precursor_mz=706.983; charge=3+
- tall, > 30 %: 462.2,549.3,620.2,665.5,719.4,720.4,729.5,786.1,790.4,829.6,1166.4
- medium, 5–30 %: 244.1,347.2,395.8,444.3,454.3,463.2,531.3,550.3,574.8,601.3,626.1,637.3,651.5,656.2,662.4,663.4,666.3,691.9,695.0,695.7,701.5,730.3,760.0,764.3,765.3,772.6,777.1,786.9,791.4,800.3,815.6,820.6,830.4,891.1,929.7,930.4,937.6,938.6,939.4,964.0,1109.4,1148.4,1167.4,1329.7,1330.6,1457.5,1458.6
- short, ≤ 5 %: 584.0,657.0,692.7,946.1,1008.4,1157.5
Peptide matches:
  DGAPLM(+15.99)YDETGYAGLSDTAR: 0.99
Molecular formula: C89H135N23O35S
Theoretical neutral mass: 2117.9212 Da
From protein: Glutamine synthetase (glnA1, P9WN39)
Organism: Mycobacterium tuberculosis
Neutral mass: 2117.927 Da
Peak identities: {"b3": 244.1, "y3": 347.2, "y8++": 395.8, "y4-H2O": 444.3, "b5": 454.3, "y4": 462.2, "y4 13C": 463.2, "y5-H2O": 531.3, "y5": 549.3, "y5 13C": 550.3, "b11-H2O++": 574.8, "b11++": 584.0, "b6": 601.3, "b12-H2O++": 656.2, "y6": 662.4, "y6 13C": 663.4, "b12++": 665.5, "b13-H2O++": 691.9, "y7": 719.4, "y7 13C": 720.4, "b14++": 729.5, "y14++": 760.0, "b7": 764.3, "b15++": 786.1, "y8": 790.4, "y8 13C": 791.4, "b16-H2O++": 820.6, "b16++": 829.6, "b18++": 937.6, "y17++": 938.6, "b19-H2O++": 964.0, "b9": 1008.4, "b10": 1109.4, "b11-H2O": 1148.4, "b11": 1166.4, "b11 13C": 1167.4, "b14": 1457.5, "b14 13C": 1458.6}

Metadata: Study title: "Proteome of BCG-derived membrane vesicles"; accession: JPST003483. Species sampled: Mycobacterium tuberculosis variant bovis BCG. The proteomes of membrane vesicles (extracellular vesicles) from Mycobacterium bovis BCG were compared between two culture conditions: static culture in Sauton's medium, used for vaccine production, and planktonic culture in Mueller-Hinton II broth. Two samples came from each condition. Recorded for this sample: strain: BCG; material: membrane vesicles; extract: SDS-PAGE in-gel tryptic digest. The proteins were cleaved with trypsin. The experiment used LTQ Orbitrap Velos Pro as its mass spectrometer. Fragment masses are of low resolution, good to about 0.5 m/z.